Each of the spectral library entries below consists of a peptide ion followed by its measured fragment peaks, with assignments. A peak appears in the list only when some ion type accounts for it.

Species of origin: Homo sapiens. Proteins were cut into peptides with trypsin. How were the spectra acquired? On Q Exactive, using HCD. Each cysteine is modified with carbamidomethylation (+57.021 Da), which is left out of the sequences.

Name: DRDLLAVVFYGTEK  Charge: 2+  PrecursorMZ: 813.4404
120.082,100 Imm-F
129.104,57 y1-H2O
130.088,25 y1-NH3
136.077,60 Imm-Y
147.115,69 y1
258.147,26 y2-H2O
276.157,25 y2
377.205,23 y3
434.230,40 y4
597.297,39 y5
684.365,19 b6
744.367,33 y6
755.904,66 y13^2+
843.435,39 y7
882.516,78 b8
1029.580,55 b9
1192.641,26 b10
1479.730,27 b13
Confidence: 0.99

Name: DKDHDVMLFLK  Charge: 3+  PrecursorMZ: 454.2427
104.055,39 Imm-M
110.073,35 Imm-H
120.083,100 Imm-F
129.104,78 y1-H2O
130.087,50 y1-NH3
147.115,62 y1
248.615,18 b4^2+
260.200,37 y2
306.129,36 b5^2+
392.207,14 internal MLF
407.268,21 y3
520.353,26 y4
611.253,26 b5
651.395,30 y5
710.320,15 b6
841.363,14 b7
Confidence: 0.99

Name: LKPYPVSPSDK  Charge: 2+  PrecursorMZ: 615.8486
86.098,67 Imm-L/I
129.104,100 y1-H2O
130.088,7 y1-NH3
136.077,19 Imm-Y
147.115,15 y1
242.192,7 b2
365.198,7 y7^2+
446.230,9 y4
533.266,7 y5
581.353,14 b5-H2O
599.359,68 b5
729.388,35 y7
989.498,29 y9
Confidence: 0.99

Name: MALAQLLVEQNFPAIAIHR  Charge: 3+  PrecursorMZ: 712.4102
175.092,17 a2
175.119,15 y1
200.105,7 internal AQ
203.088,35 b2
229.122,9 internal VE
312.183,9 y2
313.192,14 internal LAQ
316.173,21 b3
342.205,8 internal LVE
387.213,8 b4
389.246,12 y7^2+
425.267,10 y3
426.278,8 internal LAQL
496.307,18 y4
609.381,11 y5
628.352,9 b6
680.421,10 y6
741.433,9 b7
777.481,100 y7
924.568,15 y8
1038.599,18 y9
1166.640,13 y10
1295.702,19 y11
1394.757,11 y12
Confidence: 0.99